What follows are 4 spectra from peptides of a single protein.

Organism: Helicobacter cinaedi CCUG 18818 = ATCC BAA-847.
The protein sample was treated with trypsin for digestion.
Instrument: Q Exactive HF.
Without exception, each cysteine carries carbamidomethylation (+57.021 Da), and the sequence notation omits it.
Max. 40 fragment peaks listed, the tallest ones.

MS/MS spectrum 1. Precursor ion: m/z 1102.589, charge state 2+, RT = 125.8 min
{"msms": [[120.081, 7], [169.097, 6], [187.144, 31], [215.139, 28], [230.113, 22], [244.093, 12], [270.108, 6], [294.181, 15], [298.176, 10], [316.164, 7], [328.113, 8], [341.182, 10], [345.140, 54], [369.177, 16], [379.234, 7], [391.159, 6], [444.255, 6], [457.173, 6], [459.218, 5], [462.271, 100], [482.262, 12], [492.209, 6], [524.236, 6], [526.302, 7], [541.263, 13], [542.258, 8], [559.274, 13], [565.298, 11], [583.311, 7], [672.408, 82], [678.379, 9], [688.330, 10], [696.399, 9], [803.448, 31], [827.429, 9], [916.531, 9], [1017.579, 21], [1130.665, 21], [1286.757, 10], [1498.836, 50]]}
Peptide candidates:
1. TLTQDFPDGVITLMPLPAFK - 99%
Ions assigned: 462.271 (y4), 672.408 (y6), 345.140 (internal-TQD), 1498.836 (y14), 803.448 (y7), 187.144 (a2), 215.139 (b2), 230.113 (internal-TQ), 1017.579 (y9), 1130.665 (y10), 369.177 (internal-PDGV), 294.181 (y2), 541.263 (b5-H2O), 559.274 (b5), 244.093 (internal-QD), 482.262 (internal-PDGVI), 1286.757 (y12), 688.330 (b6-H2O), 298.176 (b3-H2O), 916.531 (y8), 526.302 (internal-PLPAF), 583.311 (internal-PDGVIT), 316.164 (internal-PAF), 120.081 (F immonium), 379.234 (internal-PLPA), 169.097 (internal-PA), 391.159 (internal-QDF), 270.108 (internal-PDG), 492.209 (internal-TQDF)

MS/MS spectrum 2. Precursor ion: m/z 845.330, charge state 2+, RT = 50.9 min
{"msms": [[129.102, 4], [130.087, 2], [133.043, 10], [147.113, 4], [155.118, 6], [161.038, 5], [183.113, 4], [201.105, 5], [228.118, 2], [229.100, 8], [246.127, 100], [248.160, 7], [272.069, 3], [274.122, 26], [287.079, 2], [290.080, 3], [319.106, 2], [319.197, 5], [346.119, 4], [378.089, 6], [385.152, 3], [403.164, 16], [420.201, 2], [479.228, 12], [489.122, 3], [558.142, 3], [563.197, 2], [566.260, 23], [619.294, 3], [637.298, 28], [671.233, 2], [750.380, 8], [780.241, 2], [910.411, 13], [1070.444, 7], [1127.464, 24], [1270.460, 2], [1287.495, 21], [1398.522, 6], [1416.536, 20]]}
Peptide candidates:
1. CIECGCCIASCATK - 99%
Ions assigned: 246.127 (a2), 637.298 (y6), 274.122 (b2), 1127.464 (y10), 566.260 (y5), 1287.495 (y11), 1416.536 (y12), 403.164 (b3), 910.411 (y8), 479.228 (y4), 133.043 (a1), 750.380 (y7), 1070.444 (y9), 248.160 (y2), 1398.522 (y12-H2O), 378.089 (internal-CGC), 319.197 (y3), 129.102 (y1-H2O), 147.113 (y1), 385.152 (b3-H2O), 290.080 (internal-EC), 272.069 (internal-EC-H2O), 563.197 (b4), 130.087 (y1-NH3), 1270.460 (y11-NH3), 780.241 (b6), 319.106 (internal-ASC)

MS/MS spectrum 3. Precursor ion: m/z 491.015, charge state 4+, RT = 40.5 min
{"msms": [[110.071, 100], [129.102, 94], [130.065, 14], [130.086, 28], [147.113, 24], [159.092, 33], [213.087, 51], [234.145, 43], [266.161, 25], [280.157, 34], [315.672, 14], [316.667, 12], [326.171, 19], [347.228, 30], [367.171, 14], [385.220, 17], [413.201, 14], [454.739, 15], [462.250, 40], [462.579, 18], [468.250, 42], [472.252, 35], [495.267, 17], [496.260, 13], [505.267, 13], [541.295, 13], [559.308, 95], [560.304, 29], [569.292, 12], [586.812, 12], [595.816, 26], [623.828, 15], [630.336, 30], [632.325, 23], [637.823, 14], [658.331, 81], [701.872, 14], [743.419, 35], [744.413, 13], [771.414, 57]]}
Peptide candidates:
1. RVESWIHTQHKPDISK - 99%
Ions assigned: 110.071 (H immonium), 559.308 (y5), 129.102 (y1-H2O), 658.331 (b5), 771.414 (b6), 213.087 (internal-PD), 234.145 (y2), 468.250 (b11^3), 462.250 (y4), 472.252 (b4), 743.419 (a6), 280.157 (y5^2), 159.092 (W immonium), 347.228 (y3), 630.336 (a5), 130.086 (y1-NH3), 595.816 (y10^2), 266.161 (internal-HK), 147.113 (y1), 326.171 (internal-PDI), 495.267 (internal-TQHK), 385.220 (b3), 454.739 (b7^2), 637.823 (b10^2), 367.171 (internal-HTQ), 413.201 (internal-PDIS), 701.872 (b11^2), 505.267 (b8^2), 541.295 (y5-H2O), 496.260 (b8-H2O^2), 586.812 (y10-H2O^2), 569.292 (b9^2)

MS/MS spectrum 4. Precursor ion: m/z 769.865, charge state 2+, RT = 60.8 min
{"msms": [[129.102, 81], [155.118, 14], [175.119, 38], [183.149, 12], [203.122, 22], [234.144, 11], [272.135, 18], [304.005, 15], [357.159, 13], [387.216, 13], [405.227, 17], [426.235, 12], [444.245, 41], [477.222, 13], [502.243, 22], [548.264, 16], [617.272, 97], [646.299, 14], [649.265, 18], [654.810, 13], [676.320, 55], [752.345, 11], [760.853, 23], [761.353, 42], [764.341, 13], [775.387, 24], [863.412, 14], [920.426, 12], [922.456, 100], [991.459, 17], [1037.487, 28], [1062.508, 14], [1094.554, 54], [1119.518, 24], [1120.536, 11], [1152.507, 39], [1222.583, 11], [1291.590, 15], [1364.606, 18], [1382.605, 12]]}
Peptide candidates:
1. VMRDDFVGAAGMNR - 99%
Ions assigned: 922.456 (y9), 617.272 (b5), 676.320 (y7), 761.353 (p-NH3^2), 1152.507 (y11), 175.119 (y1), 1037.487 (y10), 1119.518 (b11), 775.387 (y8), 760.853 (p-H2O^2), 203.122 (a2), 502.243 (b4), 272.135 (y2-NH3), 1364.606 (b13), 991.459 (b9), 548.264 (y5), 1291.590 (y12-NH3), 863.412 (b7), 1062.508 (b10), 646.299 (y12-NH3^2), 387.216 (b3), 764.341 (b6), 654.810 (y12^2), 477.222 (y4), 920.426 (b8)

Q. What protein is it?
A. Fumarate reductase iron-sulfur subunit (frdB, A0AAI8MPD6).

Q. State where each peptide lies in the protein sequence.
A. TLTQDFPDGVITLMPLPAFK (85-104), RVESWIHTQHKPDISK (123-138), CIECGCCIASCATK (157-170), VMRDDFVGAAGMNR (171-184).

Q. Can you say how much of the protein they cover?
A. covered=64; length=247 residues; coverage=26%